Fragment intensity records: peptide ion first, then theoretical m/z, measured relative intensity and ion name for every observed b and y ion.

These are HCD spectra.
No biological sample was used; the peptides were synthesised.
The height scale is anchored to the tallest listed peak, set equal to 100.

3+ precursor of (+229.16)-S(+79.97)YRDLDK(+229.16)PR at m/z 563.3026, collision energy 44
175.119:76[y1] 272.172:44[y2] 315.218:100[y3 2+] 372.732:4[y4 2+] 397.169:5[b1]
416.184:3[b4 2+] 429.274:60[y5 2+] 486.787:12[y6 2+] 564.838:2[y7 2+] 629.430:41[y3]
646.370:7[y8 2+] 744.457:3[y4] 857.541:8[y5] 972.568:6[y6]

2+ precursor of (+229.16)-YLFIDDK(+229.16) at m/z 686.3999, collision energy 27
376.276:100[y1] 393.234:57[b1] 491.303:68[y2] 506.318:45[b2] 606.330:25[y3]
653.386:28[b3] 719.414:25[y4] 766.470:14[b4] 866.482:25[y5] 881.497:32[b5]
979.566:19[y6] 996.524:27[b6]

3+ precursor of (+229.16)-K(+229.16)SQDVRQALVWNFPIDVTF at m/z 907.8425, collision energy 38
166.086:12[y1] 267.134:23[y2] 459.276:12[b4 2+] 586.861:4[b6 2+] 587.428:5[b1]
650.891:3[b7 2+] 686.409:10[b8 2+] 691.366:2[y6] 742.951:33[b9 2+] 792.485:45[b10 2+]
802.519:2[b3] 885.525:25[b11 2+] 917.546:37[b4] 942.546:100[b12 2+] 1016.081:26[b13 2+]
1064.607:3[b14 2+] 1121.149:2[b15 2+] 1178.662:19[b16 2+] 1583.963:1[b10]

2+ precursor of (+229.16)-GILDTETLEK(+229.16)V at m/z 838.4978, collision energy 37
287.192:34[b1] 400.276:64[b2] 475.344:60[y2] 513.360:31[b3] 604.387:24[y3]
628.387:100[b4] 717.471:17[y4] 779.958:35[b10 2+] 818.518:20[y5] 858.477:29[b6]
947.561:16[y6] 959.525:30[b7] 1048.609:32[y7] 1163.636:21[y8] 1201.651:17[b9]
1276.720:13[y9]

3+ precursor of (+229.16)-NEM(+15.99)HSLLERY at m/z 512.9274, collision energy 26
182.081:4[y1] 338.182:8[y2] 344.213:3[b1] 379.179:46[b4 2+] 422.695:52[b5 2+]
459.246:14[y7 2+] 467.225:11[y3] 473.256:36[b2] 479.237:12[b6 2+] 532.763:17[y8 2+]
535.779:5[b7 2+] 580.309:48[y4] 600.300:6[b8 2+] 620.291:37[b3] 678.351:3[b9 2+]
693.393:71[y5] 757.350:4[b4] 780.425:100[y6] 917.484:8[y7]

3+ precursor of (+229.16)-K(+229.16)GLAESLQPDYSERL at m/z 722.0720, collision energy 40
132.102:2[y1] 288.203:31[y2] 294.218:10[b1 2+] 322.728:27[b2 2+] 379.270:50[b3 2+]
414.789:37[b4 2+] 417.246:6[y3] 440.214:3[y7 2+] 479.310:100[b5 2+] 504.278:12[y4]
522.826:99[b6 2+] 579.368:23[b7 2+] 587.428:9[b1] 643.398:21[b8 2+] 667.341:64[y5]
749.438:3[b10 2+] 757.534:6[b3] 782.368:10[y6] 828.571:6[b4] 879.421:34[y7]
939.006:2[b13 2+] 957.613:10[b5] 1007.479:6[y8] 1044.645:10[b6] 1120.563:2[y9]
1157.729:4[b7] 1207.595:4[y10] 1285.788:2[b8] 1336.638:1[y11] 1407.675:2[y12]

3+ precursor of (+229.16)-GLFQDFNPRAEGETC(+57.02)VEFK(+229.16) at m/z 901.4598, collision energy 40
287.192:39[b1] 376.276:53[y1] 400.276:41[b2] 523.344:44[y2] 547.344:30[b3]
652.387:28[y3] 652.851:7[b9 2+] 675.403:22[b4] 688.370:2[b10 2+] 751.455:12[y4]
752.891:6[b11 2+] 781.402:3[b12 2+] 790.430:100[b5] 826.419:13[y12 2+] 845.923:9[b13 2+]
883.441:3[y13 2+] 896.447:5[b14 2+] 911.486:12[y5] 937.498:20[b6] 956.975:33[y14 2+]
976.462:13[b15 2+] 1012.534:20[y6] 1025.996:5[b16 2+] 1051.541:42[b7] 1078.518:3[y16 2+]
1090.518:15[b17 2+] 1141.576:3[y7] 1148.594:3[b8] 1152.052:4[y17 2+] 1164.052:2[b18 2+]
1198.598:15[y8] 1208.594:3[y18 2+] 1327.640:5[y9] 1398.677:8[y10] 1504.775:2[b11]

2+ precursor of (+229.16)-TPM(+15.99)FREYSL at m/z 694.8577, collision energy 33
132.102:4[y1] 219.134:18[y2] 331.218:100[b1] 382.197:3[y3] 439.741:7[b5 2+]
504.263:6[b6 2+] 529.752:3[y8 2+] 575.306:11[b3] 585.794:6[b7 2+] 629.310:10[b8 2+]
667.341:5[y5] 722.374:4[b4] 814.409:7[y6] 1058.498:17[y8] 1170.582:12[b7]

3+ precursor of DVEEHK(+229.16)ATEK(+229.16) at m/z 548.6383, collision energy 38
215.103:39[b2] 344.145:27[b3] 376.276:45[y1] 484.256:38[b6 2+] 505.318:40[y2]
517.834:100[y5 2+] 586.364:88[y6 2+] 606.366:30[y3] 610.247:22[b5] 650.885:34[y7 2+]
677.403:82[y4] 715.406:68[y8 2+]

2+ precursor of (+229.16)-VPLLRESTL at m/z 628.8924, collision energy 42
132.102:4[y1] 233.150:9[y2] 329.239:89[b1] 404.784:9[b5 2+] 426.291:4[b2]
469.305:3[b6 2+] 512.821:3[b7 2+] 539.375:40[b3] 563.345:4[b8 2+] 605.325:6[y5]
652.460:19[b4] 718.409:7[y6] 831.493:5[y7] 928.546:100[y8]

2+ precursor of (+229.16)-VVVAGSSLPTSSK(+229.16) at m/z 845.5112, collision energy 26
329.239:66[b1] 376.276:16[y1] 428.307:65[b2] 463.308:11[y2] 527.375:63[b3]
550.340:10[y3] 598.413:47[b4] 651.387:3[y4] 655.434:15[b5] 681.396:2[y12 2+]
742.466:17[b6] 748.440:100[y5] 829.498:21[b7] 861.524:14[y6] 942.582:33[b8]
948.556:12[y7] 1035.588:7[y8] 1092.610:22[y9] 1140.683:2[b10] 1163.647:22[y10]
1227.715:1[b11] 1262.715:15[y11] 1361.784:13[y12]

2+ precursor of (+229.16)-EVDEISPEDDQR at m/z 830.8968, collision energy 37
175.119:13[y1] 303.178:100[y2] 359.213:24[b1] 418.204:16[y3] 458.281:8[b2]
533.231:6[y4] 573.308:31[b3] 702.351:29[b4] 759.327:6[y6] 815.435:14[b5]
846.359:6[y7] 902.467:12[b6] 959.443:4[y8] 1088.485:9[y9] 1128.562:2[b8]
1203.512:3[y10] 1243.589:3[b9] 1302.581:4[y11] 1358.616:7[b10]

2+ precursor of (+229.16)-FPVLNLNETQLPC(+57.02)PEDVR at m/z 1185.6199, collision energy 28
175.119:10[y1] 274.187:100[y2] 377.239:89[b1] 389.214:8[y3] 474.291:3[b2]
573.360:18[b3] 615.310:15[y5] 686.444:21[b4] 775.340:4[y6] 800.487:12[b5]
872.393:57[y7] 913.571:11[b6] 985.477:16[y8] 997.504:17[y17 2+] 1027.614:3[b7]
1113.536:5[y9] 1156.656:12[b8] 1214.583:11[y10] 1257.704:5[b9] 1343.626:4[y11]
1385.763:13[b10] 1457.669:8[y12] 1498.847:22[b11] 1570.753:4[y13] 1684.796:4[y14]
1994.001:7[y17]